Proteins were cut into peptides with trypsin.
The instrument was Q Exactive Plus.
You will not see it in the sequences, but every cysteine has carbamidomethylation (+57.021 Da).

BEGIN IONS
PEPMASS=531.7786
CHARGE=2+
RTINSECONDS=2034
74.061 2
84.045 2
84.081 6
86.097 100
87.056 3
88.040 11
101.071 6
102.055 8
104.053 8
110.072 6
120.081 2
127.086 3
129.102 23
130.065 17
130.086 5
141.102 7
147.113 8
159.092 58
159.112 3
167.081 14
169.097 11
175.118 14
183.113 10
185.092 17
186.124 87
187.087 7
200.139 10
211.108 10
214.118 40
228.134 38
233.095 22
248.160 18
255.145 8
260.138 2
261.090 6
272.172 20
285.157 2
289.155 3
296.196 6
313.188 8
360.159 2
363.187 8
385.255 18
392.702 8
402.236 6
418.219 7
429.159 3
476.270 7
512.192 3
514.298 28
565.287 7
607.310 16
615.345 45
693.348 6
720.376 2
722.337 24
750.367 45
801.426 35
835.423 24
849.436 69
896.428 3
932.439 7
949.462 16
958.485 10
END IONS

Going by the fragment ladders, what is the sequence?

The precursor, m/z 531.7786 with charge state 2+, has neutral mass 1061.543 Da.

Take water plus a proton (19.018) as the start and read the y series from the C-terminus:
y1 147.113: +128.095 = K
y2 248.160: +101.047 = T
y3 363.187: +115.027 = D
y4 476.270: +113.083 = L/I
y5 607.310: +131.040 = M
y6 722.337: +115.027 = D
y7 835.423: +113.086 = L/I
y8 949.462: +114.039 = N
Subtracting the last y ion from MH+: 113.09 = L/I

Peptide: INIDMLDTK | calculated mass: 1061.543 Da. The mass differences alone cannot distinguish L from I.

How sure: 99%
Ion assignments: 74.061 = Imm-T, 84.081 = Imm-K-NH3, 86.097 = Imm-L/I, 87.056 = Imm-N, 88.040 = Imm-D, 104.053 = Imm-M, 129.102 = y1-H2O, 130.086 = y1-NH3, 147.113 = y1, 200.139 = a2, 211.108 = b2-NH3, 228.134 = b2, 248.160 = y2, 360.159 = internal-IDM, 363.187 = y3, 418.219 = y7^2, 476.270 = y4, 607.310 = y5, 722.337 = y6, 835.423 = y7, 932.439 = y8-NH3, 949.462 = y8